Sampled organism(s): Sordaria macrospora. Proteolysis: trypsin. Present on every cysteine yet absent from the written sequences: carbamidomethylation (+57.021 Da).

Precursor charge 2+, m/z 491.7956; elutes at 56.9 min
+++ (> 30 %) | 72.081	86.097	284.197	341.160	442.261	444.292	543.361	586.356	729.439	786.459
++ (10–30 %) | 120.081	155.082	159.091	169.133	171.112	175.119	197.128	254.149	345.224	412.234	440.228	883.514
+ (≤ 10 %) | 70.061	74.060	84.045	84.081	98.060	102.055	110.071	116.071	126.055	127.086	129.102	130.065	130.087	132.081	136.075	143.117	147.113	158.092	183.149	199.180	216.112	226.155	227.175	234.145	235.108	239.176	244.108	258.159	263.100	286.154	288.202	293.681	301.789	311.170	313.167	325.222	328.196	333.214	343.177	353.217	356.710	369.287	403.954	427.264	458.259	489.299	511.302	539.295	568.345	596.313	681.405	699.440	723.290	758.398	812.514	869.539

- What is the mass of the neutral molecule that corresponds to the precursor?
  981.577 Da; that is (m/z − 1.00728) times 2.

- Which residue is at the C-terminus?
  Arginine (R)

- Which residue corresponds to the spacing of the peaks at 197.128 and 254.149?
  That is a gap of 57.021, so it matches glycine (G) (residue mass 57.021).

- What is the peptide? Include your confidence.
  VPGWVVGLR - secure, 99%

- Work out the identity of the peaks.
  y7 786.459
imm L/I 86.097
y5 543.361
y8++ 442.261
y4 444.292
imm V 72.081
y6 729.439
int. PGW 341.160
int. PG 155.082
imm W 159.091
y8 883.514
y3 345.224
a2 169.133
b4 440.228
a4 412.234
b3 254.149
b2 197.128
y1 175.119
int. PG-CO 127.086
int. GW 244.108
b5 539.295
a5 511.302
y6-NH3++ 356.710
int. WV 286.154
int. WV-CO 258.159
int. GW-CO 216.112
int. GWV 343.177
y1-NH3 158.092
y4-NH3 427.264
a3 226.155
y3-NH3 328.196
y2 288.202
int. PGWVVG 596.313
Looks chimeric with: LGLLPGVVSK (2+, m/z 491.82): y1 147.113, b2 171.112, y2 234.145, b3 284.197, y3 333.214, y5 489.299, y6 586.356, y7 699.440, y9 869.539